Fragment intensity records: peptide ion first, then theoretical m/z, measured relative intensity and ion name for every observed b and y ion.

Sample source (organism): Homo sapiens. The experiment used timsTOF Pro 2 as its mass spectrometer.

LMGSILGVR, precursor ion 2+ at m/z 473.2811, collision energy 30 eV
331.209 : 41 "y3"
389.185 : 41 "b4"
444.293 : 42 "y4"
557.377 : 29 "y5"
644.409 : 41 "y6"
701.430 : 100 "y7"
832.471 : 32 "y8"

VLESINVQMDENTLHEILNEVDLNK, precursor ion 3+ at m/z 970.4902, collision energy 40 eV
213.160 : 4 "b2"
342.202 : 60 "b3"
429.234 : 29 "b4"
542.318 : 37 "b5"
588.335 : 30 "y5"
656.361 : 27 "b6"
662.349 : 60 "y11^2"
717.378 : 10 "y6"
755.430 : 35 "b7"
826.436 : 33 "y14^2"
831.421 : 28 "y7"
890.957 : 74 "y15^2"
926.941 : 40 "b16^2"
944.505 : 21 "y8"
948.471 : 33 "y16^2"
1013.991 : 50 "y17^2"
1014.529 : 34 "b9"
1057.589 : 19 "y9"
1078.020 : 46 "y18^2"
1127.555 : 65 "y19^2"
1129.556 : 34 "b10"
1184.576 : 41 "y20^2"
1241.118 : 40 "y21^2"
1284.634 : 100 "y22^2"
1323.690 : 29 "y11"
1349.155 : 41 "y23^2"
1372.641 : 25 "b12"
1405.698 : 35 "y24^2"
1537.822 : 23 "y13"

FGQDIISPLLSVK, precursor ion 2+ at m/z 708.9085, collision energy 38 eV
205.097 : 67 "b2"
333.156 : 61 "b3"
446.297 : 64 "y4"
448.183 : 80 "b4"
561.267 : 45 "b5"
656.434 : 21 "y6"
674.351 : 39 "b6"
743.466 : 93 "y7"
761.383 : 32 "b7"
856.550 : 100 "y8"
858.436 : 56 "b8"
969.634 : 15 "y9"
971.520 : 30 "b9"
1084.661 : 39 "y10"
1212.720 : 32 "y11"
1269.741 : 13 "y12"

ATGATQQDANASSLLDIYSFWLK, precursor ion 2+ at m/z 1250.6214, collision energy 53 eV
260.197 : 67 "y2"
402.198 : 97 "b5"
446.276 : 14 "y3"
530.257 : 81 "b6"
593.345 : 100 "y4"
658.315 : 11 "b7"
680.377 : 97 "y5"
773.342 : 61 "b8"
843.440 : 97 "y6"
844.380 : 68 "b9"
956.524 : 58 "y7"
958.422 : 66 "b10"
1029.460 : 55 "b11"
1071.551 : 9 "y8"
1116.492 : 71 "b12"
1184.635 : 31 "y9"
1203.524 : 42 "b13"
1316.608 : 81 "b14"
1384.751 : 41 "y11"
1542.820 : 73 "y13"
1544.719 : 49 "b16"

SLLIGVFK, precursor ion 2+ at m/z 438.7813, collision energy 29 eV
294.181 : 12 "y2"
427.292 : 32 "b4"
450.271 : 46 "y4"
563.355 : 47 "y5"
676.439 : 100 "y6"

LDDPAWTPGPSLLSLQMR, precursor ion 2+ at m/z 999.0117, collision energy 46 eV
306.159 : 52 "y2"
434.218 : 62 "y3"
512.235 : 62 "b5"
547.302 : 75 "y4"
634.334 : 55 "y5"
698.314 : 57 "b6"
747.418 : 6 "y6"
799.362 : 100 "b7"
953.436 : 6 "b9"
1044.587 : 33 "y9"
1101.609 : 26 "y10"
1137.521 : 44 "b11"
1198.661 : 81 "y11"
1299.709 : 30 "y12"

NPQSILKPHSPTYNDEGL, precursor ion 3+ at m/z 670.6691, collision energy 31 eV
318.166 : 57 "y3"
427.194 : 42 "b4"
540.278 : 19 "b5"
615.275 : 4 "y11^2"
650.854 : 55 "b12^2"
653.362 : 26 "b6"
679.323 : 52 "y12^2"
732.386 : 58 "b13^2"
781.457 : 33 "b7"
789.407 : 32 "b14^2"
792.407 : 39 "y14^2"
846.921 : 78 "b15^2"
878.509 : 27 "b8"
899.952 : 33 "y16^2"
908.400 : 23 "y8"
911.442 : 40 "b16^2"
939.953 : 100 "b17^2"
1102.600 : 16 "b10"

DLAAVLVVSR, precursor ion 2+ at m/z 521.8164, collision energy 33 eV
229.118 : 58 "b2"
262.151 : 78 "y2"
300.155 : 85 "b3"
361.219 : 76 "y3"
371.193 : 62 "b4"
460.288 : 35 "y4"
470.261 : 29 "b5"
573.372 : 99 "y5"
672.440 : 67 "y6"
743.477 : 90 "y7"
814.515 : 100 "y8"